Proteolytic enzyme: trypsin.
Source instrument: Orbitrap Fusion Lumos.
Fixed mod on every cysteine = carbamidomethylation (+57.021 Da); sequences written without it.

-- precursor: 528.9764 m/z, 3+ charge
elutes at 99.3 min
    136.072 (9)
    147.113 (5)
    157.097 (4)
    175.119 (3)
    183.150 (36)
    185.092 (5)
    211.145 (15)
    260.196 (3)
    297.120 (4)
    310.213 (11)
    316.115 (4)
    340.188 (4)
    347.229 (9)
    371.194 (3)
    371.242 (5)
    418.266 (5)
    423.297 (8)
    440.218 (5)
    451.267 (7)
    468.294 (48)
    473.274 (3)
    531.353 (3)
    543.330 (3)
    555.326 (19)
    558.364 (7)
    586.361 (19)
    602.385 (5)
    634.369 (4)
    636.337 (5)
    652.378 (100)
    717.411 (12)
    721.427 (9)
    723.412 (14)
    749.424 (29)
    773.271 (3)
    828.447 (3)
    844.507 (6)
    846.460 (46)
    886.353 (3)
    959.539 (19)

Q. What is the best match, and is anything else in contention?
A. PLVLYYLAPSPPVR
Est. probability: 0.99

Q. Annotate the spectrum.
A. {"157.097": "internal-PS-CO", "175.119": "y1+", "183.150": "a2+", "185.092": "internal-PS", "211.145": "b2+", "310.213": "b3+", "371.242": "y3+", "423.297": "b4+", "440.218": "internal-LYY", "451.267": "y4-NH3+", "468.294": "y4+", "555.326": "y5+", "558.364": "a5+", "586.361": "b5+", "634.369": "y6-H2O+", "652.378": "y6+", "721.427": "a6+", "723.412": "y7+", "749.424": "b6+"}

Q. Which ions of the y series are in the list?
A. y1, y3, y4, y5, y6 and y7.